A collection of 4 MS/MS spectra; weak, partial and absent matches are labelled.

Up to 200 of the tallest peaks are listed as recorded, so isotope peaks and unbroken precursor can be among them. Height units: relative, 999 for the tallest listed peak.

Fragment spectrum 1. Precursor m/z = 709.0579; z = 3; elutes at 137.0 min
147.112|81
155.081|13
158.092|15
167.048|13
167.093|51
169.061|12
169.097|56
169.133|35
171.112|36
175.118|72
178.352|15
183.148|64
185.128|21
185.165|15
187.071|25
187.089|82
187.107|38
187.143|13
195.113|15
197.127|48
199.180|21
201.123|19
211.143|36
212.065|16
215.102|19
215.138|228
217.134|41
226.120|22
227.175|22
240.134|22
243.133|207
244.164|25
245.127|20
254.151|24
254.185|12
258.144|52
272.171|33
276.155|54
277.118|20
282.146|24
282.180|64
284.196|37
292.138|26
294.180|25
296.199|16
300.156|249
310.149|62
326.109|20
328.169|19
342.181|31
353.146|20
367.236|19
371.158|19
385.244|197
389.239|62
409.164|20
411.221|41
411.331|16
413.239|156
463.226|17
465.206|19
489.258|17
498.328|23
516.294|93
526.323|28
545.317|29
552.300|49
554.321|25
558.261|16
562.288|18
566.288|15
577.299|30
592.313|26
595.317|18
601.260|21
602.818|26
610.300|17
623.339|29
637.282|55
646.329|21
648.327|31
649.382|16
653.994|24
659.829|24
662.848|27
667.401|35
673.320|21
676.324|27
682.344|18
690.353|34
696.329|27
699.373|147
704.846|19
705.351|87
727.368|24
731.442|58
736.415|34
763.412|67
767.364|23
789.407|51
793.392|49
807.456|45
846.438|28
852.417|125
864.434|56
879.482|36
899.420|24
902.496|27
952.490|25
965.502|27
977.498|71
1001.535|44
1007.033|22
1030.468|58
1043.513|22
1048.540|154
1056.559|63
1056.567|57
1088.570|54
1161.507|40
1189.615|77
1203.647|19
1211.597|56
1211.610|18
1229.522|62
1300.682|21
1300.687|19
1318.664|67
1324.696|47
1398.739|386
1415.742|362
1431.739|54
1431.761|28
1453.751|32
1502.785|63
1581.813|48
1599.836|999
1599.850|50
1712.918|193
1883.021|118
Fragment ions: 147.112 y1, 276.155 y2, 389.239 y3, 552.300 y4, 623.339 y5, 736.415 y6, 807.456 y7, 1001.535 y8, 1088.570 y9, 1189.615 y10, 595.317 y10 2+, 1318.664 y11, 659.829 y11 2+, 1431.739 y12, 1502.785 y13, 1599.836 y14, 1712.918 y15, 1883.021 y17, 243.133 b2, 300.156 b3, 413.239 b4, 526.323 b5, 258.144 y2-H2O, 1581.813 y14-H2O, 282.146 b3-H2O, 1300.682 b12-H2O, 215.138 a2, 385.244 a4, 498.328 a5, 169.061 int EG-H2O, 169.097 int PA, 171.112 int GI, 183.148 int IP-CO, 185.128 int AL, 187.071 int EG, 199.180 int II-CO, 211.143 int IP, 227.175 int II, 282.180 int IPA, 284.196 int GII, 411.221 int PALE
Match: LEGIIPALETSH(cam)ALAYLEK
Est. probability: 90%
Order not fixed by the main ion series: L1-E2

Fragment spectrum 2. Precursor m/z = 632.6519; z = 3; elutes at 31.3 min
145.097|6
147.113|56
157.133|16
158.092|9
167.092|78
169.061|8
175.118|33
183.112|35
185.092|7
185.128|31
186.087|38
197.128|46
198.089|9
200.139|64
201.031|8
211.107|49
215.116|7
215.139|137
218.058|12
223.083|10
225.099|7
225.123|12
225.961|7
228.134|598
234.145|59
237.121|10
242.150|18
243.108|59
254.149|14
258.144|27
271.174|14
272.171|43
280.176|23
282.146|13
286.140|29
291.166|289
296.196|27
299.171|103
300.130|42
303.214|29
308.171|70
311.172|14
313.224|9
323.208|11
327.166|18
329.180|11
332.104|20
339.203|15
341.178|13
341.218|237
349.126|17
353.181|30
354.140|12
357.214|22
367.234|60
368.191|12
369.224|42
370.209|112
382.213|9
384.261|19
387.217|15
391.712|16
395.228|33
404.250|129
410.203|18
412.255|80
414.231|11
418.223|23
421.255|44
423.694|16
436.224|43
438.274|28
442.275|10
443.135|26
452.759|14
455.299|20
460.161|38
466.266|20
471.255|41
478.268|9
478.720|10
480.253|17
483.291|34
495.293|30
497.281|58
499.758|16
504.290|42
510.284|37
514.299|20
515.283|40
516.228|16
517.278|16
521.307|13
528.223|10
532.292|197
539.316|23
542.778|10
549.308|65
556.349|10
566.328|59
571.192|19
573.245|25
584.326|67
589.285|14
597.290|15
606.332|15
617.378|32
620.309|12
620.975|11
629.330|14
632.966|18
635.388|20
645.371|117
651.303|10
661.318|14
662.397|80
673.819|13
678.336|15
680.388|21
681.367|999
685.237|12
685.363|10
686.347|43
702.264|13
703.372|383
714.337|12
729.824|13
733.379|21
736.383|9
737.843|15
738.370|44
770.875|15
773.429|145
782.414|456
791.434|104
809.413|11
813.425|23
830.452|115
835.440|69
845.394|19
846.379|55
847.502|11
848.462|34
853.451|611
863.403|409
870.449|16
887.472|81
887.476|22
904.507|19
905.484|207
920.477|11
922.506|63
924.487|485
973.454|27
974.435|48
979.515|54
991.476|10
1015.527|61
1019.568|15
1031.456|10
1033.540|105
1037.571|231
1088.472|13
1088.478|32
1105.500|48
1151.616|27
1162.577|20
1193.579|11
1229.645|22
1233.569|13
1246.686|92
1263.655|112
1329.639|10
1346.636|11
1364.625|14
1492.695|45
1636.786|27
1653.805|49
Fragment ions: 147.113 y1, 234.145 y2, 291.166 y3, 404.250 y4, 703.372 y7, 863.403 y8, 1105.500 y11, 1233.569 y12, 1346.636 y13, 1653.805 y15, 791.434 b6, 848.462 b7, 905.484 b8, 1033.540 b9, 517.278 b9 2+, 1193.579 b10, 597.290 b10 2+, 1364.625 b12, 1492.695 b13, 514.299 y5-H2O, 515.283 y5-NH3, 258.144 y5-NH3 2+, 629.330 y6-NH3, 685.363 y7-H2O, 686.347 y7-NH3, 845.394 y8-H2O, 846.379 y8-NH3, 423.694 y8-NH3 2+, 973.454 y9-H2O, 974.435 y9-NH3, 1031.456 y10-NH3, 516.228 y10-NH3 2+, 1088.478 y11-NH3, 1636.786 y15-NH3, 225.123 b2-H2O, 532.292 b4-H2O, 645.371 b5-H2O, 773.429 b6-H2O, 830.452 b7-H2O, 887.472 b8-H2O, 1015.527 b9-H2O, 737.843 b13-H2O 2+, 215.139 a2, 243.108 int QGG, 299.171 int IQG, 300.130 int GNQ, 332.104 int C(cam)GN, 421.255 int ILH(cam), 460.161 int QC(cam)GN
Match: EILH(cam)IQGGQC(cam)GNQIGSK
Est. probability: 35%
Alternatives: E(cam)ILHIQGGQC(cam)GNQIGSK 25%; (cam)-EILHIQGGQC(cam)GNQIGSK 5%

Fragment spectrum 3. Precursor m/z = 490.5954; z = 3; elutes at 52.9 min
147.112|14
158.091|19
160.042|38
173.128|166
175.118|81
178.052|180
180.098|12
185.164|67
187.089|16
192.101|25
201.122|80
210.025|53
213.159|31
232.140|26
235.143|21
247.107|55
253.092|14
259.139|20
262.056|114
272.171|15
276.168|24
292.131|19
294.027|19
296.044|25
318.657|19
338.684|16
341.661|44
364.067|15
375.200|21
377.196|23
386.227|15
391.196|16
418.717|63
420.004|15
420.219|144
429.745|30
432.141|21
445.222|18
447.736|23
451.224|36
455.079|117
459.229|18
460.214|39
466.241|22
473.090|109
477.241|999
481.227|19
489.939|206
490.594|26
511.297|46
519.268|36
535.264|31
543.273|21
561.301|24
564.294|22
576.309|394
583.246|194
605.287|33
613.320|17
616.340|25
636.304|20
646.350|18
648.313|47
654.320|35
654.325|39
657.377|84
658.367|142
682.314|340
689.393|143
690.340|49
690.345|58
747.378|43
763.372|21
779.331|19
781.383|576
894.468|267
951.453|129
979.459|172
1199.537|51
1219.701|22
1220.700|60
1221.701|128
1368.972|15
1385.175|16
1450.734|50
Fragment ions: 175.118 y1, 276.168 y2, 420.219 y4, 477.241 y5, 576.309 y6, 689.393 y7, 583.246 b5, 682.314 b6, 341.661 b6 2+, 781.383 b7, 391.196 b7 2+, 894.468 b8, 447.736 b8 2+, 158.091 y1-NH3, 259.139 y2-NH3, 459.229 y5-H2O, 460.214 y5-NH3, 561.301 y11-H2O 2+, 763.372 b7-H2O, 654.320 a6, 490.594 precursor 3+, 173.128 int TV-CO, 185.164 int VL-CO, 201.122 int TV, 213.159 int VL, 253.092 int HD
Match: (carb)-STVHDVVLVGGSTR
Est. probability: 70%

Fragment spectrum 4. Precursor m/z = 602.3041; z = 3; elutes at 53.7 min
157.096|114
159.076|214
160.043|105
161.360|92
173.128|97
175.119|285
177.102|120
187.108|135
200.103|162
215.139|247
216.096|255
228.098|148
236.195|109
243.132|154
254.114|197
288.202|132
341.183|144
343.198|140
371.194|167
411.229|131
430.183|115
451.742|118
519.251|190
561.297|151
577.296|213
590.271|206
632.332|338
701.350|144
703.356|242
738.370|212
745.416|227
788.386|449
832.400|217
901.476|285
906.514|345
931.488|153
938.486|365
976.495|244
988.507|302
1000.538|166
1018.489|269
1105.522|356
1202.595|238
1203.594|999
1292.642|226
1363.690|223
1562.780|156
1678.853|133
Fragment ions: 175.119 y1, 701.350 y5, 788.386 y6, 901.476 y7, 1000.538 y8, 1292.642 y10, 1363.690 y11, 1562.780 y13, 243.132 b2, 215.139 a2
Match: ELAQAYEVLSDPE(cam)KR
Est. probability: 20%
Alternatives: ELAQAYEVLSD(cam)PEKR 15%

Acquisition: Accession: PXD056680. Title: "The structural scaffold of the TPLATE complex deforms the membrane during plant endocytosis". Species of origin: Arabidopsis thaliana. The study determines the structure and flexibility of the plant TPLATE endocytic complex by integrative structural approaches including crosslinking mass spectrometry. The sample was digested using trypsin. The data were collected using HCD fragmentation.